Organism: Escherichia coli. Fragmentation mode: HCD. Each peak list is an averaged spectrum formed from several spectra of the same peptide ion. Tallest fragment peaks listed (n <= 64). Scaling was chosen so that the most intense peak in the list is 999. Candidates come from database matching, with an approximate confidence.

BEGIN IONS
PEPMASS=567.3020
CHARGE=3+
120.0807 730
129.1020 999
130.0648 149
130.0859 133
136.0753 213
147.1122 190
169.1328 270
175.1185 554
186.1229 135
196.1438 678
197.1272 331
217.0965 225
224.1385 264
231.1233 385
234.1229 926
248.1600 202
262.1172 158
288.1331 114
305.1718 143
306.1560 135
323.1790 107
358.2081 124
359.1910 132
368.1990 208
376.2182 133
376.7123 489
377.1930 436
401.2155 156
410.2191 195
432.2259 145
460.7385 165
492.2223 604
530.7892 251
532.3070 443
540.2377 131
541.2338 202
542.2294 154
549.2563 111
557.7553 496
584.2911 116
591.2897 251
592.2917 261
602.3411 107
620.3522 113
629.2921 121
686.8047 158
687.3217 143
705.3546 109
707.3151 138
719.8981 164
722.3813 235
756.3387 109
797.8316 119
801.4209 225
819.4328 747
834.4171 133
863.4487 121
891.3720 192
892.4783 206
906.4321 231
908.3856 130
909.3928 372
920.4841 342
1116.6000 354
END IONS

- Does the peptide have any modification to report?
  Yes, the peptide has oxidation to kynurenine on W10.

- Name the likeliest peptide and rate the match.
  {"NFGKHPVTPW[+3.9949]GVQTK": "99%"}

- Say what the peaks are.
  129.1020: y(1)-H2O; 234.1229: a(2); 819.4328: y(7); 120.0807: F immonium; 532.3070: y(5); 1116.6000: y(10); 920.4841: y(8); 722.3813: y(6); 801.4209: y(7)-H2O; 248.1600: y(2); 410.2191: y(7)++; 147.1122: y(1); 460.7385: y(8)++; 719.8981: y(13)++; 262.1172: b(2); 401.2155: y(7)-H2O++; 432.2259: b(8)-H2O++; 130.0859: y(1)-NH3; 376.2182: y(3); 359.1910: y(3)-NH3; 358.2081: y(3)-H2O; 863.4487: b(8)-H2O; 584.2911: b(5); 705.3546: y(6)-NH3; 323.1790: internal GKH

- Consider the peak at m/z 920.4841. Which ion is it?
  The peak at m/z 920.4841 is y(8): the last 8 residues (TPWGVQTK), charge 1+.